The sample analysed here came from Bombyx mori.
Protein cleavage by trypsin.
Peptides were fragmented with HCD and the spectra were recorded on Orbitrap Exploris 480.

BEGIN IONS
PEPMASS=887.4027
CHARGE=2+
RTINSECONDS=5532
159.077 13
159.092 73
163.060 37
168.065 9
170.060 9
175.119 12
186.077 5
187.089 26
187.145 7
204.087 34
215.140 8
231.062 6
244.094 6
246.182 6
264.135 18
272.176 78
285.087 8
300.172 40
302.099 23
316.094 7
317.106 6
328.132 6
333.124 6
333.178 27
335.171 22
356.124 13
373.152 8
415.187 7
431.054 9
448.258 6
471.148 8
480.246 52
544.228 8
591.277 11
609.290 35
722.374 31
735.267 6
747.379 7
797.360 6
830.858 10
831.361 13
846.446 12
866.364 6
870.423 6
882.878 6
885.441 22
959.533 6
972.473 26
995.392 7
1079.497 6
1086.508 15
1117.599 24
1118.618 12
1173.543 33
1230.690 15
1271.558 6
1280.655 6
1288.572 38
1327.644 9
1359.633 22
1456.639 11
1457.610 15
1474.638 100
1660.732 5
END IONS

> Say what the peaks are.
- 333.18: y(3)
- 480.25: y(4)
- 609.29: y(5)
- 722.37: y(6)
- 885.44: y(7)
- 972.47: y(8)
- 1086.51: y(9)
- 1173.54: y(10)
- 1288.57: y(11)
- 1474.64: y(13)
- 1660.73: y(14)
- 830.86: y(14)²⁺
- 300.17: b(2)
- 591.28: y(5)-H2O
- 1271.56: y(11)-NH3
- 1456.64: y(13)-H2O
- 1457.61: y(13)-NH3
- 272.18: a(2)
- 302.10: int N[Deamidated]AD
- 373.15: int WN[Deamidated]A
- 159.09: imm. W
- 831.36: y(14)²⁺ M+1

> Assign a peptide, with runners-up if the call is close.
IWN[Deamidated]ADSNSYLEFGEK
Certainty: 99%
Could also be: none in contention

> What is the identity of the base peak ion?
The peak at m/z 1474.638 comes from y(13), that is, the last 13 residues (NADSNSYLEFGEK), charge 1+.

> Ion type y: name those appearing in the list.
y3, y4, y5, y6, y7, y8, y9, y10, y11, y13 and y14.

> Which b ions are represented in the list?
b2.